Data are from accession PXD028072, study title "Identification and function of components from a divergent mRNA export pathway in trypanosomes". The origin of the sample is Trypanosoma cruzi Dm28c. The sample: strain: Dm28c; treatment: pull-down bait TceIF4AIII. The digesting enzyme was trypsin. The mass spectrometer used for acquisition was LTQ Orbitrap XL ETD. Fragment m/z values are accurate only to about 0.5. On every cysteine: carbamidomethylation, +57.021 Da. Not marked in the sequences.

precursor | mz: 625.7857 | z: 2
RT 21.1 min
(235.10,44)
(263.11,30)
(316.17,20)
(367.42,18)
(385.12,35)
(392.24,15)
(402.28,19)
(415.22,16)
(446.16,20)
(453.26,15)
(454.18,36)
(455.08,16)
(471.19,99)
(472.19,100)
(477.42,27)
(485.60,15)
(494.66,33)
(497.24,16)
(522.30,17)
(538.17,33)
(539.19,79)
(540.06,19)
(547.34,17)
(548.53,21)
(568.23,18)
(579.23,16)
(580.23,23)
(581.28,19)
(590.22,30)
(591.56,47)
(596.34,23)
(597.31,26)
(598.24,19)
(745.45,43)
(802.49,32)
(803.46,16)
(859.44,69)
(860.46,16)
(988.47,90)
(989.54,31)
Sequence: YVEGGPTNEER (0.99)
Calculated mass: 1249.5575 Da
Share of listed intensity explained: 35%
Bonds covered: 5 of 10
Protein: Generic methyltransferase (TCDM_04267, V5BR85)
Position in protein: 486-496
Taxon: Trypanosoma cruzi
Order taken from the database: Y1-V2, P6-T7, N8-R11
Peaks accounted for:
ion	m/z
a2	235.10
b2	263.11
b3	392.24
y3-H2O	415.22
y9^2+	494.66
y4	547.34
y6	745.45
y7	802.49
y7 isotope	803.46
y8	859.44
y8 isotope	860.46
y9	988.47
y9 isotope	989.54